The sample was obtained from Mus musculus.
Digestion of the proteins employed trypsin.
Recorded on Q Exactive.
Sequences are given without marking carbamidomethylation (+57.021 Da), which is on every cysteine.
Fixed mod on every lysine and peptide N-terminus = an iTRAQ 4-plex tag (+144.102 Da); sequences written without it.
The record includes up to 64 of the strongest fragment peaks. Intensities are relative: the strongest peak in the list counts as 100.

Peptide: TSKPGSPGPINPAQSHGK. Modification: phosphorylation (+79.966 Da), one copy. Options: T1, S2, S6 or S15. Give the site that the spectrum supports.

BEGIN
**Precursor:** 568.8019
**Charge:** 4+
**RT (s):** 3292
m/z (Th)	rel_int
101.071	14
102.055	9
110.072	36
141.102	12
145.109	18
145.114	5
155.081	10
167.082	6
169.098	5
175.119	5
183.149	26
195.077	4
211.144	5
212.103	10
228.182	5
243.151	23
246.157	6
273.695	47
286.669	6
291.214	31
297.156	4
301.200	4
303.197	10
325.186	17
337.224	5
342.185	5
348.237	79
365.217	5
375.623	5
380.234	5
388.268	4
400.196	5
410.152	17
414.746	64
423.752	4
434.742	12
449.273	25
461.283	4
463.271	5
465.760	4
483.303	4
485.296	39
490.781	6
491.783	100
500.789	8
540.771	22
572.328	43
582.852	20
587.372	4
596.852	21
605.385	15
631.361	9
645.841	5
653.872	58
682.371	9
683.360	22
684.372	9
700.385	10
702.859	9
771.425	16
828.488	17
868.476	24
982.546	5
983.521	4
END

Ion evidence (b3++ at 303.197, b5++ at 380.234 and b3+ at 605.385) fits S6, not S2. Take b1+ at 246.157, b3++ at 303.197 and b3+ at 605.385: this evidence fits S6 and not T1. On the basis of b8++ at 540.771, y4+ at 572.328 and y7+ at 868.476, the site that fits is S6, not S15. The location is S6: TSKPGS[+79.9663]PGPINPAQSHGK.

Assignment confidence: very strong
Fragment matches:
101.071	imm Q
110.072	imm H
141.102	internal PA-CO
145.109	intact tag
155.081	internal PG
169.098	internal PA
183.149	internal PI-CO
211.144	internal PI
212.103	internal NP
243.151	y3++
246.157	b1+
286.669	y4++
291.214	y1+
297.156	internal PAQ
303.197	b3++
325.186	internal PIN
342.185	y5-NH3++
348.237	y2+
365.217	internal PGPI
380.234	b5++
414.746	b6-H3PO4++
434.742	y7++
463.271	b7-H3PO4++
485.296	y3+
491.783	b8-H3PO4++
540.771	b8++
572.328	y4+
587.372	b3-H2O+
596.852	b10-H3PO4++
605.385	b3+
645.841	b10++
653.872	b11-H3PO4++
682.371	y5-H2O+
683.360	y5-NH3+
700.385	y5+
702.859	b11++
771.425	y6+
828.488	b6-H3PO4+
868.476	y7+
982.546	b8-H3PO4+